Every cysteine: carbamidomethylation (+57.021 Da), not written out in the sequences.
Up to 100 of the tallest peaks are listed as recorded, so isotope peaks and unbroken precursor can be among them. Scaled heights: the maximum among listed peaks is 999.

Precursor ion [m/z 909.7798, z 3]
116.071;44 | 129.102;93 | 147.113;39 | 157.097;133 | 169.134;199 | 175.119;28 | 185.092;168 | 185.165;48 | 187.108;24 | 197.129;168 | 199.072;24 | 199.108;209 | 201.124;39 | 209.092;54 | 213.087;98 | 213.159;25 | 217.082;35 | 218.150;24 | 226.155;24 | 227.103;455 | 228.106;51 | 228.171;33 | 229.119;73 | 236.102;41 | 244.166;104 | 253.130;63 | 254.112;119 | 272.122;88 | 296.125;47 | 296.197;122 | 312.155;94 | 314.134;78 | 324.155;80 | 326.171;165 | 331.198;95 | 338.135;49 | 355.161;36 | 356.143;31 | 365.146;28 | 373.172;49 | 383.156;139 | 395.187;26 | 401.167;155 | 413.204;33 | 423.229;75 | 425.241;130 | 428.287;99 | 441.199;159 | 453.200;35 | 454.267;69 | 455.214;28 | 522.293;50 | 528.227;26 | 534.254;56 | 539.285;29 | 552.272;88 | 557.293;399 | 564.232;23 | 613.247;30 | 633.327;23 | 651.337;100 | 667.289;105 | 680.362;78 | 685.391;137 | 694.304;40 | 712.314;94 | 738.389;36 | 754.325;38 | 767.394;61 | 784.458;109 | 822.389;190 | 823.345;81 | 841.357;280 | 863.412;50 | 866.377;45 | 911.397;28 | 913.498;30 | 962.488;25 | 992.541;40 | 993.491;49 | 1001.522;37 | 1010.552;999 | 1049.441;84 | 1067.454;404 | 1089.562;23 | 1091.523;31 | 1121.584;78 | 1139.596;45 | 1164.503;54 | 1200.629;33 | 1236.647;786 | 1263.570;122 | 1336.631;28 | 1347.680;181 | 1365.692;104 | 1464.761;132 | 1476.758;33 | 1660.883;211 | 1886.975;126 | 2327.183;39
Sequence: SPSEPDVEPEPVVEPEPEVKPESPK
Conf.: 0.99
Also possible: none
Theoretical neutral mass: 2726.3174 Da; Intensity explained: 85%; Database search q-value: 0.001; Observed mass: 2726.318 Da; Stretches of unproven order: S1-P2, P5-D6, P9-E10, P21-E22
Identified fragments: 129.10 (y1-H2O), 147.11 (y1), 157.10 (a2), 169.13 (internal-PV-CO), 185.09 (b2), 197.13 (internal-PV), 199.07 (internal-SE-H2O), 199.11 (internal-EP-CO), 201.12 (internal-VE-CO), 209.09 (internal-EP-H2O), 213.09 (internal-PD), 217.08 (internal-SE), 226.16 (y2-H2O), 227.10 (internal-EP), 228.11 (internal-EP M+1), 228.17 (internal-VK), 229.12 (internal-VE), 244.17 (y2), 254.11 (b3-H2O), 272.12 (b3), 296.13 (internal-PSE-H2O), 296.20 (internal-PVV), 312.16 (internal-PDV), 314.13 (internal-PSE), 324.16 (internal-PEP), 326.17 (internal-VEP), 331.20 (y3), 338.14 (internal-EPE-H2O), 356.14 (internal-EPE), 373.17 (a4), 383.16 (b4-H2O), 401.17 (b4), 425.24 (internal-EPVV), 441.20 (internal-EPDV), 453.20 (internal-EPEP), 454.27 (internal-PEVK), 455.21 (internal-VEPE), 522.29 (internal-PEPVV), 539.29 (y5-H2O), 557.29 (y5), 613.25 (b6), 651.34 (internal-PEPVVE), 667.29 (internal-PDVEPE), 680.36 (internal-PEPEVK), 685.39 (y6), 694.30 (b7-H2O), 712.31 (b7), 784.46 (y7), 823.35 (b8-H2O), 841.36 (b8), 913.50 (y8), 992.54 (y9-H2O), 1010.55 (y9), 1049.44 (b10-H2O), 1067.45 (b10), 1121.58 (y10-H2O), 1139.60 (y10), 1164.50 (b11), 1236.65 (y11), 1263.57 (b12), 1347.68 (y12-H2O), 1365.69 (y12), 1464.76 (y13), 1660.88 (y15), 1886.98 (y17), 2327.18 (y21)

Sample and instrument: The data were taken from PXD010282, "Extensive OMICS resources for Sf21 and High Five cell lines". The study covers Spodoptera frugiperda and Trichoplusia ni. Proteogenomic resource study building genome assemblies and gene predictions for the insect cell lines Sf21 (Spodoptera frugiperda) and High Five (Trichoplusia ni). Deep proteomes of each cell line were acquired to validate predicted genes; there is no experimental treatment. Digestion enzyme: trypsin. Fragments with a clear isotope pattern were recalculated as singly charged ions.